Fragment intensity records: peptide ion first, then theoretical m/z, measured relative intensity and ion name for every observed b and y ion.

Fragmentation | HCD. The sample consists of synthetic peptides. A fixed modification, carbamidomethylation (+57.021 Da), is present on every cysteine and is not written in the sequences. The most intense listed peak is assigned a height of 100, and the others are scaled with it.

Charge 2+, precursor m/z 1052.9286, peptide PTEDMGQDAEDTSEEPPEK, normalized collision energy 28
m_z: 199.108 | ab: 4 | annotation: b2
m_z: 373.208 | ab: 6 | annotation: y3
m_z: 443.177 | ab: 23 | annotation: b4
m_z: 470.261 | ab: 100 | annotation: y4
m_z: 574.218 | ab: 12 | annotation: b5
m_z: 599.304 | ab: 11 | annotation: y5
m_z: 759.298 | ab: 7 | annotation: b7
m_z: 874.325 | ab: 19 | annotation: b8
m_z: 916.426 | ab: 14 | annotation: y8
m_z: 945.362 | ab: 6 | annotation: b9
m_z: 1031.453 | ab: 14 | annotation: y9
m_z: 1160.495 | ab: 6 | annotation: y10
m_z: 1189.431 | ab: 5 | annotation: b11
m_z: 1231.532 | ab: 16 | annotation: y11
m_z: 1346.559 | ab: 19 | annotation: y12
m_z: 1531.639 | ab: 7 | annotation: y14
m_z: 1635.596 | ab: 8 | annotation: b15

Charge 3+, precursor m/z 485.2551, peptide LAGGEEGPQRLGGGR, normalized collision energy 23
m_z: 185.128 | ab: 14 | annotation: b2
m_z: 242.150 | ab: 1 | annotation: b3
m_z: 299.171 | ab: 1 | annotation: b4
m_z: 308.188 | ab: 1 | annotation: y6++
m_z: 346.183 | ab: 1 | annotation: y4
m_z: 420.744 | ab: 1 | annotation: y8++
m_z: 428.214 | ab: 1 | annotation: b5
m_z: 449.254 | ab: 7 | annotation: y9++
m_z: 459.267 | ab: 1 | annotation: y5
m_z: 498.249 | ab: 1 | annotation: b10++
m_z: 513.776 | ab: 6 | annotation: y10++
m_z: 557.257 | ab: 1 | annotation: b6
m_z: 578.297 | ab: 3 | annotation: y11++
m_z: 606.808 | ab: 6 | annotation: y12++
m_z: 614.278 | ab: 1 | annotation: b7
m_z: 635.318 | ab: 100 | annotation: y13++
m_z: 670.837 | ab: 40 | annotation: y14++

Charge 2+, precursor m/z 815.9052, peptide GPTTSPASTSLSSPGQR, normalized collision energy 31
m_z: 155.081 | ab: 6 | annotation: b2
m_z: 175.119 | ab: 3 | annotation: y1
m_z: 256.129 | ab: 11 | annotation: b3
m_z: 357.177 | ab: 5 | annotation: b4
m_z: 360.199 | ab: 1 | annotation: y3
m_z: 416.220 | ab: 3 | annotation: y8++
m_z: 444.209 | ab: 8 | annotation: b5
m_z: 457.252 | ab: 14 | annotation: y4
m_z: 541.262 | ab: 1 | annotation: b6
m_z: 544.284 | ab: 9 | annotation: y5
m_z: 594.304 | ab: 17 | annotation: y12++
m_z: 612.299 | ab: 1 | annotation: b7
m_z: 631.316 | ab: 12 | annotation: y6
m_z: 637.820 | ab: 4 | annotation: y13++
m_z: 699.331 | ab: 2 | annotation: b8
m_z: 744.400 | ab: 5 | annotation: y7
m_z: 787.394 | ab: 2 | annotation: y16++
m_z: 831.432 | ab: 12 | annotation: y8
m_z: 932.480 | ab: 10 | annotation: y9
m_z: 1019.512 | ab: 15 | annotation: y10
m_z: 1090.549 | ab: 7 | annotation: y11
m_z: 1187.601 | ab: 100 | annotation: y12
m_z: 1274.634 | ab: 22 | annotation: y13
m_z: 1375.681 | ab: 8 | annotation: y14
m_z: 1476.729 | ab: 5 | annotation: y15

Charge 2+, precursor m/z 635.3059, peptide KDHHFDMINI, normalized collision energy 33
m_z: 132.102 | ab: 51 | annotation: y1
m_z: 244.129 | ab: 28 | annotation: b2
m_z: 246.145 | ab: 100 | annotation: y2
m_z: 381.188 | ab: 25 | annotation: b3
m_z: 390.675 | ab: 54 | annotation: b6++
m_z: 456.195 | ab: 91 | annotation: b7++
m_z: 512.737 | ab: 36 | annotation: b8++
m_z: 518.247 | ab: 35 | annotation: b4
m_z: 569.759 | ab: 21 | annotation: b9++
m_z: 665.315 | ab: 20 | annotation: b5
m_z: 780.342 | ab: 48 | annotation: b6
m_z: 911.383 | ab: 89 | annotation: b7
m_z: 1024.467 | ab: 53 | annotation: b8
m_z: 1138.510 | ab: 17 | annotation: b9

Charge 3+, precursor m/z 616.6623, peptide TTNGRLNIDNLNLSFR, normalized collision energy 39
m_z: 175.119 | ab: 80 | annotation: y1
m_z: 203.103 | ab: 21 | annotation: b2
m_z: 322.187 | ab: 17 | annotation: y2
m_z: 379.201 | ab: 5 | annotation: b7++
m_z: 409.219 | ab: 43 | annotation: y3
m_z: 522.303 | ab: 41 | annotation: y4
m_z: 530.268 | ab: 10 | annotation: b5
m_z: 603.317 | ab: 8 | annotation: y10++
m_z: 636.346 | ab: 100 | annotation: y5
m_z: 643.352 | ab: 4 | annotation: b6
m_z: 749.430 | ab: 23 | annotation: y6
m_z: 757.395 | ab: 37 | annotation: b7
m_z: 766.421 | ab: 20 | annotation: y13++
m_z: 823.442 | ab: 49 | annotation: y14++
m_z: 863.473 | ab: 40 | annotation: y7
m_z: 870.479 | ab: 5 | annotation: b8
m_z: 873.966 | ab: 12 | annotation: y15++
m_z: 978.500 | ab: 23 | annotation: y8
m_z: 985.506 | ab: 31 | annotation: b9
m_z: 1091.584 | ab: 6 | annotation: y9
m_z: 1099.549 | ab: 20 | annotation: b10
m_z: 1318.711 | ab: 4 | annotation: y11

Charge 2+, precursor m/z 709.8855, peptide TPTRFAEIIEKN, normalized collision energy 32
m_z: 133.061 | ab: 8 | annotation: y1
m_z: 199.108 | ab: 4 | annotation: b2
m_z: 261.156 | ab: 54 | annotation: y2
m_z: 390.198 | ab: 28 | annotation: y3
m_z: 402.206 | ab: 12 | annotation: b7++
m_z: 456.257 | ab: 8 | annotation: b4
m_z: 458.748 | ab: 17 | annotation: b8++
m_z: 503.282 | ab: 10 | annotation: y4
m_z: 579.811 | ab: 5 | annotation: b10++
m_z: 616.366 | ab: 5 | annotation: y5
m_z: 643.859 | ab: 4 | annotation: b11++
m_z: 659.362 | ab: 5 | annotation: y11++
m_z: 674.362 | ab: 8 | annotation: b6
m_z: 803.405 | ab: 67 | annotation: b7
m_z: 916.489 | ab: 94 | annotation: b8
m_z: 1029.573 | ab: 89 | annotation: b9
m_z: 1158.615 | ab: 100 | annotation: b10

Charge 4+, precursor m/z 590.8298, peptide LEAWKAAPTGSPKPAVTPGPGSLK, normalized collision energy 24
m_z: 147.113 | ab: 2 | annotation: y1
m_z: 243.134 | ab: 37 | annotation: b2
m_z: 251.155 | ab: 4 | annotation: y5++
m_z: 260.197 | ab: 1 | annotation: y2
m_z: 314.171 | ab: 6 | annotation: b3
m_z: 328.192 | ab: 93 | annotation: y7++
m_z: 347.229 | ab: 1 | annotation: y3
m_z: 378.716 | ab: 17 | annotation: y8++
m_z: 385.713 | ab: 3 | annotation: b7++
m_z: 404.250 | ab: 1 | annotation: y4
m_z: 434.240 | ab: 2 | annotation: b8++
m_z: 484.764 | ab: 3 | annotation: b9++
m_z: 500.250 | ab: 4 | annotation: b4
m_z: 501.303 | ab: 11 | annotation: y5
m_z: 502.609 | ab: 1 | annotation: b15+++
m_z: 512.295 | ab: 4 | annotation: y11++
m_z: 513.274 | ab: 2 | annotation: b10++
m_z: 530.966 | ab: 12 | annotation: y17+++
m_z: 535.631 | ab: 2 | annotation: b16+++
m_z: 554.646 | ab: 3 | annotation: y18+++
m_z: 556.790 | ab: 2 | annotation: b11++
m_z: 558.325 | ab: 14 | annotation: y6
m_z: 569.314 | ab: 13 | annotation: b17+++
m_z: 576.343 | ab: 1 | annotation: y12++
m_z: 621.023 | ab: 4 | annotation: y20+++
m_z: 624.869 | ab: 4 | annotation: y13++
m_z: 628.345 | ab: 2 | annotation: b5
m_z: 655.377 | ab: 100 | annotation: y7
m_z: 668.385 | ab: 2 | annotation: y14++
m_z: 683.049 | ab: 6 | annotation: y21+++
m_z: 696.896 | ab: 11 | annotation: y15++
m_z: 699.382 | ab: 4 | annotation: b6
m_z: 706.728 | ab: 50 | annotation: y22+++
m_z: 747.420 | ab: 6 | annotation: y16++
m_z: 749.743 | ab: 14 | annotation: y23+++
m_z: 753.409 | ab: 14 | annotation: b15++
m_z: 756.425 | ab: 6 | annotation: y8
m_z: 770.420 | ab: 22 | annotation: b7
m_z: 795.946 | ab: 9 | annotation: y17++
m_z: 802.943 | ab: 36 | annotation: b16++
m_z: 831.465 | ab: 4 | annotation: y18++
m_z: 853.467 | ab: 20 | annotation: b17++
m_z: 866.983 | ab: 4 | annotation: y19++
m_z: 867.472 | ab: 5 | annotation: b8
m_z: 930.504 | ab: 1 | annotation: b19++
m_z: 931.031 | ab: 2 | annotation: y20++
m_z: 968.520 | ab: 2 | annotation: b9
m_z: 1023.583 | ab: 2 | annotation: y11
m_z: 1112.573 | ab: 4 | annotation: b11

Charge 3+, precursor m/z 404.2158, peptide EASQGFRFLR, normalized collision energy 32
m_z: 175.119 | ab: 36 | annotation: y1
m_z: 201.087 | ab: 1 | annotation: b2
m_z: 288.203 | ab: 7 | annotation: y2
m_z: 296.190 | ab: 7 | annotation: y4++
m_z: 398.235 | ab: 95 | annotation: y6++
m_z: 435.271 | ab: 18 | annotation: y3
m_z: 462.264 | ab: 37 | annotation: y7++
m_z: 505.780 | ab: 100 | annotation: y8++
m_z: 541.299 | ab: 21 | annotation: y9++
m_z: 795.462 | ab: 1 | annotation: y6

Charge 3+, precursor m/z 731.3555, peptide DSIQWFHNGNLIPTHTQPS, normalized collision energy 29
m_z: 106.050 | ab: 2 | annotation: y1
m_z: 203.066 | ab: 8 | annotation: b2
m_z: 203.103 | ab: 56 | annotation: y2
m_z: 285.138 | ab: 2 | annotation: y5++
m_z: 316.150 | ab: 7 | annotation: b3
m_z: 331.161 | ab: 2 | annotation: y3
m_z: 384.188 | ab: 11 | annotation: y7++
m_z: 432.209 | ab: 1 | annotation: y4
m_z: 440.730 | ab: 2 | annotation: y8++
m_z: 444.209 | ab: 8 | annotation: b4
m_z: 543.244 | ab: 1 | annotation: b9++
m_z: 569.268 | ab: 9 | annotation: y5
m_z: 600.265 | ab: 19 | annotation: b10++
m_z: 630.288 | ab: 6 | annotation: b5
m_z: 656.807 | ab: 25 | annotation: b11++
m_z: 670.315 | ab: 3 | annotation: y6
m_z: 708.355 | ab: 4 | annotation: y13++
m_z: 713.349 | ab: 3 | annotation: b12++
m_z: 767.368 | ab: 100 | annotation: y7
m_z: 777.357 | ab: 1 | annotation: b6
m_z: 781.889 | ab: 3 | annotation: y14++
m_z: 874.929 | ab: 5 | annotation: y15++
m_z: 880.452 | ab: 13 | annotation: y8
m_z: 914.416 | ab: 4 | annotation: b7
m_z: 931.453 | ab: 3 | annotation: b16++
m_z: 938.958 | ab: 5 | annotation: y16++
m_z: 993.536 | ab: 2 | annotation: y9
m_z: 995.482 | ab: 7 | annotation: b17++
m_z: 995.500 | ab: 7 | annotation: y17++
m_z: 1028.458 | ab: 1 | annotation: b8
m_z: 1085.480 | ab: 3 | annotation: b9
m_z: 1199.523 | ab: 23 | annotation: b10
m_z: 1312.607 | ab: 26 | annotation: b11
m_z: 1425.691 | ab: 7 | annotation: b12

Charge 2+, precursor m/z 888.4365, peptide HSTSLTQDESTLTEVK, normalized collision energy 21
m_z: 147.113 | ab: 21 | annotation: y1
m_z: 225.098 | ab: 100 | annotation: b2
m_z: 246.181 | ab: 46 | annotation: y2
m_z: 326.146 | ab: 16 | annotation: b3
m_z: 375.224 | ab: 15 | annotation: y3
m_z: 413.178 | ab: 9 | annotation: b4
m_z: 476.271 | ab: 26 | annotation: y4
m_z: 526.262 | ab: 43 | annotation: b5
m_z: 589.356 | ab: 9 | annotation: y5
m_z: 627.310 | ab: 23 | annotation: b6
m_z: 650.804 | ab: 5 | annotation: b12++
m_z: 690.403 | ab: 7 | annotation: y6
m_z: 701.328 | ab: 7 | annotation: b13++
m_z: 755.368 | ab: 18 | annotation: b7
m_z: 765.850 | ab: 7 | annotation: b14++
m_z: 777.435 | ab: 20 | annotation: y7
m_z: 815.384 | ab: 7 | annotation: b15++
m_z: 819.907 | ab: 23 | annotation: y15++
m_z: 906.478 | ab: 37 | annotation: y8
m_z: 999.438 | ab: 15 | annotation: b9
m_z: 1021.505 | ab: 19 | annotation: y9
m_z: 1086.470 | ab: 7 | annotation: b10
m_z: 1149.563 | ab: 25 | annotation: y10
m_z: 1187.517 | ab: 5 | annotation: b11
m_z: 1250.611 | ab: 54 | annotation: y11
m_z: 1300.602 | ab: 16 | annotation: b12
m_z: 1363.695 | ab: 17 | annotation: y12
m_z: 1401.649 | ab: 8 | annotation: b13
m_z: 1450.727 | ab: 23 | annotation: y13
m_z: 1530.692 | ab: 27 | annotation: b14
m_z: 1551.775 | ab: 55 | annotation: y14
m_z: 1629.760 | ab: 15 | annotation: b15
m_z: 1638.807 | ab: 20 | annotation: y15

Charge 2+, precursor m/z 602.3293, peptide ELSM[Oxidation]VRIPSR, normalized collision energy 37
m_z: 175.119 | ab: 100 | annotation: y1
m_z: 243.134 | ab: 29 | annotation: b2
m_z: 262.151 | ab: 3 | annotation: y2
m_z: 314.698 | ab: 5 | annotation: y5++
m_z: 330.166 | ab: 8 | annotation: b3
m_z: 359.204 | ab: 58 | annotation: y3
m_z: 364.232 | ab: 21 | annotation: y6++
m_z: 472.288 | ab: 33 | annotation: y4
m_z: 537.808 | ab: 11 | annotation: y9++
m_z: 628.389 | ab: 4 | annotation: y5
m_z: 727.457 | ab: 6 | annotation: y6
m_z: 732.371 | ab: 5 | annotation: b6
m_z: 845.455 | ab: 3 | annotation: b7
m_z: 1029.540 | ab: 4 | annotation: b9

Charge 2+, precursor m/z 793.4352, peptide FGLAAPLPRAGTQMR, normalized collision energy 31
m_z: 175.119 | ab: 100 | annotation: y1
m_z: 205.097 | ab: 16 | annotation: b2
m_z: 306.159 | ab: 6 | annotation: y2
m_z: 318.181 | ab: 54 | annotation: b3
m_z: 389.218 | ab: 45 | annotation: b4
m_z: 458.743 | ab: 18 | annotation: y8++
m_z: 460.255 | ab: 28 | annotation: b5
m_z: 557.308 | ab: 6 | annotation: b6
m_z: 563.811 | ab: 45 | annotation: y10++
m_z: 599.330 | ab: 25 | annotation: y11++
m_z: 634.848 | ab: 9 | annotation: y12++
m_z: 663.324 | ab: 16 | annotation: y6
m_z: 670.392 | ab: 11 | annotation: b7
m_z: 719.901 | ab: 6 | annotation: y14++
m_z: 916.478 | ab: 7 | annotation: y8
m_z: 1126.615 | ab: 11 | annotation: y10
m_z: 1411.751 | ab: 25 | annotation: b14

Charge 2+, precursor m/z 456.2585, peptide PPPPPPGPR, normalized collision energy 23
m_z: 175.119 | ab: 1 | annotation: y1
m_z: 195.113 | ab: 20 | annotation: b2
m_z: 262.153 | ab: 6 | annotation: y5++
m_z: 292.166 | ab: 1 | annotation: b3
m_z: 310.679 | ab: 14 | annotation: y6++
m_z: 359.206 | ab: 100 | annotation: y7++
m_z: 407.732 | ab: 96 | annotation: y8++
m_z: 523.299 | ab: 6 | annotation: y5
m_z: 620.352 | ab: 11 | annotation: y6
m_z: 717.404 | ab: 61 | annotation: y7
m_z: 814.457 | ab: 10 | annotation: y8